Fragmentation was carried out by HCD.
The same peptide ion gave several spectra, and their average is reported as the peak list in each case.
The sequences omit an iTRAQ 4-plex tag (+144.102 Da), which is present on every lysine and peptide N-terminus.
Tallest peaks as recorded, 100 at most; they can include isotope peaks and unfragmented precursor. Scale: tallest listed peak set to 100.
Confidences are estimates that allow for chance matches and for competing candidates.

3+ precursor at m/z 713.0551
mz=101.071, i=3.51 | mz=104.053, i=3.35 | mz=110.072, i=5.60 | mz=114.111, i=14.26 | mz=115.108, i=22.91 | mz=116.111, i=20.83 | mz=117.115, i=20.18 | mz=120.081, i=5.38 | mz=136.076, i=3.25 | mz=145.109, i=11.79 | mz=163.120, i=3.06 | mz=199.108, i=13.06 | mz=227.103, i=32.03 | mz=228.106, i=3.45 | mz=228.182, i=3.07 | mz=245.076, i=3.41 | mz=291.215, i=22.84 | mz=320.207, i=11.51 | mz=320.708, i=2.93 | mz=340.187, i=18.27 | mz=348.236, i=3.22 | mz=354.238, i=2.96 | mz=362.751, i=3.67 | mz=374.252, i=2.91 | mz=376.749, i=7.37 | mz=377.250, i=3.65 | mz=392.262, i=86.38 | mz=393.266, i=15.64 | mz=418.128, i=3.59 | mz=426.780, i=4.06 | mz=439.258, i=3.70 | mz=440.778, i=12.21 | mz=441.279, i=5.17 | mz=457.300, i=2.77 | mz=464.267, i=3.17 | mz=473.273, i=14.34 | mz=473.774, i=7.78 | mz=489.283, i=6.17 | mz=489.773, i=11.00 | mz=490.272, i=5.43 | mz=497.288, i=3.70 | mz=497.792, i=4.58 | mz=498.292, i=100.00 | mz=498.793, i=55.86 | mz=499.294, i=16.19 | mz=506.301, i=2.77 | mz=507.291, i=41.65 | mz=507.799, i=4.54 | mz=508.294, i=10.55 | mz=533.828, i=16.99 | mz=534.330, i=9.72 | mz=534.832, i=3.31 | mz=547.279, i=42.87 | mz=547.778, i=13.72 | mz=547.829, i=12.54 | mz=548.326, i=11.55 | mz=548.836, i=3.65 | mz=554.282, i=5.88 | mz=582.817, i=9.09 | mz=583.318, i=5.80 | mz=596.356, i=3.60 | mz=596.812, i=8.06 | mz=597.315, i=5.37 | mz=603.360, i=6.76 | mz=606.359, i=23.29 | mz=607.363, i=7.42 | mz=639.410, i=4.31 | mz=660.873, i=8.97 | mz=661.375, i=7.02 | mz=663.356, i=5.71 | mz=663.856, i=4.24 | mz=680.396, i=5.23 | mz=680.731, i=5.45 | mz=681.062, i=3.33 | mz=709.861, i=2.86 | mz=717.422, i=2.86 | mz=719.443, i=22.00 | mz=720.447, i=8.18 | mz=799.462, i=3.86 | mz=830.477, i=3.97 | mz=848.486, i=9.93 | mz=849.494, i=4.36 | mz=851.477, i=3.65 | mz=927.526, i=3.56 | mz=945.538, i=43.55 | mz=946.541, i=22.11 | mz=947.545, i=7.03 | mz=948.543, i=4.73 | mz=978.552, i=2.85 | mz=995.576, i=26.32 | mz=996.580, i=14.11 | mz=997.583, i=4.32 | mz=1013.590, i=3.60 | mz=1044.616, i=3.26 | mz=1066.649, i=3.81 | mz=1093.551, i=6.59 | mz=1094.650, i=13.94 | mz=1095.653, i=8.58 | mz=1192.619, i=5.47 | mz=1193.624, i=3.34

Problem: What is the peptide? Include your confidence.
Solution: VGRLS[Phospho]LQDVPELVDTK (confidence 0.99)

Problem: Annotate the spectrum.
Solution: 101.071 = immonium Q | 114.111 = tag reporter | 115.108 = tag reporter | 116.111 = tag reporter | 117.115 = tag reporter | 145.109 = tag ion | 199.108 = PE-CO internal | 227.103 = PE internal | 228.106 = PE internal isotope | 291.215 = y1 | 320.207 = b5-H3PO4++ | 320.708 = b5-H3PO4++ isotope | 340.187 = PEL internal | 374.252 = y2-H2O | 376.749 = b6-H3PO4++ | 377.250 = b6-H3PO4++ isotope | 392.262 = y2 | 393.266 = y2 isotope | 439.258 = VPEL internal | 440.778 = b7-H3PO4++ | 441.279 = b7-H3PO4++ isotope | 457.300 = b3 | 464.267 = y7-H2O++ | 473.273 = y7++ | 473.774 = y7++ isotope | 489.283 = y3-H2O | 498.292 = b8-H3PO4++ | 498.793 = b8-H3PO4++ isotope | 499.294 = b8-H3PO4++ 2nd isotope | 507.291 = y3 | 508.294 = y3 isotope | 547.279 = b8++ | 547.778 = b8++ isotope | 547.829 = b9-H3PO4++ | 548.326 = b9-H3PO4++ isotope | 548.836 = b9-H3PO4++ 2nd isotope | 554.282 = PELVD internal | 596.356 = b10-H3PO4++ | 596.812 = b9++ | 597.315 = b9++ isotope | 606.359 = y4 | 607.363 = y4 isotope | 639.410 = b5-H3PO4 | 660.873 = b11-H3PO4++ | 661.375 = b11-H3PO4++ isotope | 680.396 = p-H3PO4+++ | 680.731 = p-H3PO4+++ isotope | 681.062 = p-H3PO4+++ 2nd isotope | 709.861 = b11++ | 717.422 = b12-H3PO4++ | 719.443 = y5 | 720.447 = y5 isotope | 830.477 = y6-H2O | 848.486 = y6 | 849.494 = y6 isotope | 927.526 = y7-H2O | 945.538 = y7 | 946.541 = y7 isotope | 947.545 = y7 2nd isotope | 948.543 = y7 3rd isotope | 995.576 = b8-H3PO4 | 996.580 = b8-H3PO4 isotope | 997.583 = b8-H3PO4 2nd isotope | 1093.551 = b8 | 1094.650 = b9-H3PO4 | 1095.653 = b9-H3PO4 isotope | 1192.619 = b9 | 1193.624 = b9 isotope

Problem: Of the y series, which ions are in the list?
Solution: y1, y2, y3, y4, y5, y6 and y7.

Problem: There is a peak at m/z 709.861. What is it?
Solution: For m/z 709.861, the assignment is b11++: the first 11 residues (VGRLSLQDVPE), charge 2+.